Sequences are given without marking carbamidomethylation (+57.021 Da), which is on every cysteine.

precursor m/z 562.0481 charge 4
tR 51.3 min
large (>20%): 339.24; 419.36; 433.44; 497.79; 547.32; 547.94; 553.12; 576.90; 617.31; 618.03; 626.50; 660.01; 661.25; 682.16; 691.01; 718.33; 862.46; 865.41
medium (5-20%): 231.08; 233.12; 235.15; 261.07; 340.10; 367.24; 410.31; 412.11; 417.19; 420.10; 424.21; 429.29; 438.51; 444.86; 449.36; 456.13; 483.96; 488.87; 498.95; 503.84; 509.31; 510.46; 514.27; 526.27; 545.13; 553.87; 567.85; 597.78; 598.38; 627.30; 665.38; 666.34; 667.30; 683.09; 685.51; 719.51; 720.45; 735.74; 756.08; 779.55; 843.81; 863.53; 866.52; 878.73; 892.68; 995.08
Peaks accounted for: 449.36 = y7^2, 547.32 = y9^2, 597.78 = y10^2, 626.50 = y11^2, 691.01 = y12^2, 514.27 = b4, 718.33 = b6, 865.41 = b7, 433.44 = b7^2, 497.79 = b8^2, 526.27 = b9^2, 576.90 = b10^2, 410.31 = y3-H2O, 567.85 = b10-H2O^2, 779.55 = b14-H2O^2, 843.81 = b15-H2O^2, 719.51 = b6 isotope
Interpretation: LREDFGFEGTPVQVEIRPR [0.99]
Mods: none | Theoretical neutral mass: 2244.1651 Da | Mass error: -0.8 ppm | Backbone bonds with an ion: 7 of 18 | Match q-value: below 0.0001 | Neutral mass: 2244.163 Da

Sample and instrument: Sample source (organism): Cutibacterium granulosum DSM 20700. The proteins had been digested by trypsin. Setup: Orbitrap Fusion Lumos, CID. Fragments were measured at unit resolution, so match them within 0.5 m/z.